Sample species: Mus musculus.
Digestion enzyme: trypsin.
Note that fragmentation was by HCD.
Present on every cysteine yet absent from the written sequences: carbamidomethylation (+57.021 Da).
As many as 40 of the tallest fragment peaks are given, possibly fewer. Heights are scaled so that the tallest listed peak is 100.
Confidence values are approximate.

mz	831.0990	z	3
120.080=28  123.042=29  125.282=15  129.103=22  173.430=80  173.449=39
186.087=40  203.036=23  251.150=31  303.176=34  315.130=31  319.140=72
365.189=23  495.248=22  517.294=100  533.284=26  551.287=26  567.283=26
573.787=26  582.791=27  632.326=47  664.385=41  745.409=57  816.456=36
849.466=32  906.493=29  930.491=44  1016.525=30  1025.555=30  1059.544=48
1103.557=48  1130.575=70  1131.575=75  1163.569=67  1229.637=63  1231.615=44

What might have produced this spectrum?
LHNVSLGQGQEVVAENALDVAAEK (near certain)

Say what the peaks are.
y1-H2O = 129.10 | GQ internal = 186.09 | b2 = 251.15 | GQE internal = 315.13 | b3 = 365.19 | y5 = 517.29 | b5-H2O = 533.28 | b5 = 551.29 | b11-NH3++ = 573.79 | y6 = 632.33 | b6 = 664.39 | y7 = 745.41 | y8 = 816.46 | b8 = 849.47 | b9 = 906.49 | y9 = 930.49 | b10-H2O = 1016.53 | y10 = 1059.54 | y11 = 1130.58 | y11 13C = 1131.58 | b11 = 1163.57 | y12 = 1229.64

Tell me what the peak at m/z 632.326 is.
mz=632.326; ion=y6; description=the last 6 residues (DVAAEK), charge 1+